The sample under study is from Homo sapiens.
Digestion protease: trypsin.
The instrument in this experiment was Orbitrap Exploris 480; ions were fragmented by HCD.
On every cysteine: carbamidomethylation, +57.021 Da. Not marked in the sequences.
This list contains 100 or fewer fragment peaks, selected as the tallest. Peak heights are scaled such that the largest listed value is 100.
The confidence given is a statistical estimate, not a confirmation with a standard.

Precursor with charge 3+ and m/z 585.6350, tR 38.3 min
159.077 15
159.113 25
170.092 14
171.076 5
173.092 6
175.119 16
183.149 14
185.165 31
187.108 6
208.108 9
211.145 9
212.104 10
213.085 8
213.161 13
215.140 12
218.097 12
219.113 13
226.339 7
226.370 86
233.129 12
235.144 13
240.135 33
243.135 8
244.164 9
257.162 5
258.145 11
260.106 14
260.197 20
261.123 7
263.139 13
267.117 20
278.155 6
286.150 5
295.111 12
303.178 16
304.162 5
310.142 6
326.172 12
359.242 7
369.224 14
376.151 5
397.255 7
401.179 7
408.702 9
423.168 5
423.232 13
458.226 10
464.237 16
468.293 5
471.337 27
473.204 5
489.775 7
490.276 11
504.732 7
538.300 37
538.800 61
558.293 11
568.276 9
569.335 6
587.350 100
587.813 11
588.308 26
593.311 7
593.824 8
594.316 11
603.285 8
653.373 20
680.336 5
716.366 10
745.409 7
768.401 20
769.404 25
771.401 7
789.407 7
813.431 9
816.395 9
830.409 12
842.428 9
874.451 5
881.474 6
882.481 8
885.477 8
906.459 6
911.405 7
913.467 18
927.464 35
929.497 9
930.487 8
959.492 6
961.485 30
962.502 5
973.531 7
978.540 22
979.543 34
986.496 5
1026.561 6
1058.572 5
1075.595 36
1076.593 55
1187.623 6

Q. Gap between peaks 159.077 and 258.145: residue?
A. The step is 99.068; valine (V) has residue mass 99.068 and matches it.

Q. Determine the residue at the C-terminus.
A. Lysine, i.e. K.

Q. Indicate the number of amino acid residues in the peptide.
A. 16 residues long.

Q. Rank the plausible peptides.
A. ASVYMQPPIDGQAHIK
Estimated confidence: 99%

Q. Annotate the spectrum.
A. 159.077 (b2) | 240.135 (b3-H2O) | 258.145 (b3) | 260.197 (y2) | 397.255 (y3) | 468.293 (y4) | 489.775 (y9^2) | 538.300 (y10^2) | 653.373 (y6) | 768.401 (y7) | 842.428 (y15^2) | 881.474 (y8) | 978.540 (y9) | 1058.572 (y10-NH3) | 1075.595 (y10)